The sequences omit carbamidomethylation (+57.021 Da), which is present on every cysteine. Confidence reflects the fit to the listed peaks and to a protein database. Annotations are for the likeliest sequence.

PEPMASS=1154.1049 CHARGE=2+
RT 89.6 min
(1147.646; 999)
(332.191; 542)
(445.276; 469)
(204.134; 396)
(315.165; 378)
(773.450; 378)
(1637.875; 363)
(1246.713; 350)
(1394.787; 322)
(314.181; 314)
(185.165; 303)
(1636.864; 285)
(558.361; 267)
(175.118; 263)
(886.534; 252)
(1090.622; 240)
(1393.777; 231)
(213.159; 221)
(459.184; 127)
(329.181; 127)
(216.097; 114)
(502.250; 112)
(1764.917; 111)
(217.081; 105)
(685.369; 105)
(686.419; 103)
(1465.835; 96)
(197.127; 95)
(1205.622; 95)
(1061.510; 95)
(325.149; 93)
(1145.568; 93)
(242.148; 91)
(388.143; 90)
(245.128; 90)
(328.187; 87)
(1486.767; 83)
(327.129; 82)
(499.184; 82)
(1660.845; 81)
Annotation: 185.165 [a2], 204.134 [y2], 213.159 [b2], 216.097 [int. TN], 217.081 [int. DT], 242.148 [int. QL], 314.181 [y3-H2O], 315.165 [y3-NH3], 328.187 [b3], 329.181 [int. LSQ], 332.191 [y3], 388.143 [int. DTNG], 445.276 [y4], 558.361 [y5], 686.419 [y6], 773.450 [y7], 886.534 [y8], 1090.622 [y10], 1147.646 [y11], 1246.713 [y12], 1393.777 [y13], 1394.787 [y13+i], 1636.864 [y16], 1637.875 [y16+i], 1764.917 [y18]
Shortlist:
1. LVDTNGAGDAFVGGFLSQLIQGK: 99%
From protein: Adenosine kinase (PHATRDRAFT_51242, B7GCE4) | Organism: Phaeodactylum tricornutum | Measured neutral mass: 2306.195 Da

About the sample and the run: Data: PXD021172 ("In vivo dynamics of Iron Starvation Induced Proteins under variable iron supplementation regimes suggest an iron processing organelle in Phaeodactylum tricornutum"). The sample material stems from Phaeodactylum tricornutum. The sample: material: cells. Proteins were cut into peptides with trypsin. MS used: Q Exactive Plus.